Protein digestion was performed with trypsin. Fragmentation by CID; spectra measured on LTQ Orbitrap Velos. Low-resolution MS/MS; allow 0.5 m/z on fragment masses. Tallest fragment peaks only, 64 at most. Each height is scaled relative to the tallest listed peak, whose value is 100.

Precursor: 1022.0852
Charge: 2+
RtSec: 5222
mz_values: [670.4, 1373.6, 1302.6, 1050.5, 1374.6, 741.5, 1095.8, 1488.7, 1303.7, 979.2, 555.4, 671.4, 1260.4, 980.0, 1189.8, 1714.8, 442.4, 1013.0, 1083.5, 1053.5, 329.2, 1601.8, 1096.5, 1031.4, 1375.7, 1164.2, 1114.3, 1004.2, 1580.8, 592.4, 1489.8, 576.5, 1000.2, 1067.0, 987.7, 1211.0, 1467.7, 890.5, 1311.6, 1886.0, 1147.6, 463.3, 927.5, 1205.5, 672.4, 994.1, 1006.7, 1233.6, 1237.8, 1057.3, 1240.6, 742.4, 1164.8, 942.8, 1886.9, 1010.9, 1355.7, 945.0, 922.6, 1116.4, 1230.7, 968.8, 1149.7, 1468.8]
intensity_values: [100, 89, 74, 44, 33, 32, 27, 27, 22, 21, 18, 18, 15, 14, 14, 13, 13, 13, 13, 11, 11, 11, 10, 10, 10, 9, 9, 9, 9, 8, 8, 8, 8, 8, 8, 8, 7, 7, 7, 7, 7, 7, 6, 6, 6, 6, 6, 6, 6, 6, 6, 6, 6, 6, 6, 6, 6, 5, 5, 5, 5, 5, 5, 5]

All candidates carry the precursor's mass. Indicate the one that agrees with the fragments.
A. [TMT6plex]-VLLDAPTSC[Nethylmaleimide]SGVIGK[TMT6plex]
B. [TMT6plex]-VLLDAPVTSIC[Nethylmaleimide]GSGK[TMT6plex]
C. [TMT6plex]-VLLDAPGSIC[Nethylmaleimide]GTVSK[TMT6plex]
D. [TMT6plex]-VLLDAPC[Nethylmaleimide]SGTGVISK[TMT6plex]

It is D, [TMT6plex]-VLLDAPC[Nethylmaleimide]SGTGVISK[TMT6plex]. Matched ions (b and y): 11 for A, 11 for B, 14 for C and 19 for D.

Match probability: 0.99
Annotated peaks:
ion	m/z
b4+	670.4
y11+	1373.6
y10+	1302.6
y11+ isotope	1374.6
b5+	741.5
y12+	1488.7
y10+ isotope	1303.7
b3+	555.4
b4+ isotope	671.4
y14+	1714.8
b2+	442.4
precursor-H2O++	1013.0
b1+	329.2
y13+	1601.8
b13+	1580.8
y12+ isotope	1489.8
y3+	576.5
b12+	1467.7
y7+	890.5
b10+	1311.6
y2+	463.3
y9+	1205.5
b5+ isotope	742.4
y11-H2O+	1355.7
b12+ isotope	1468.8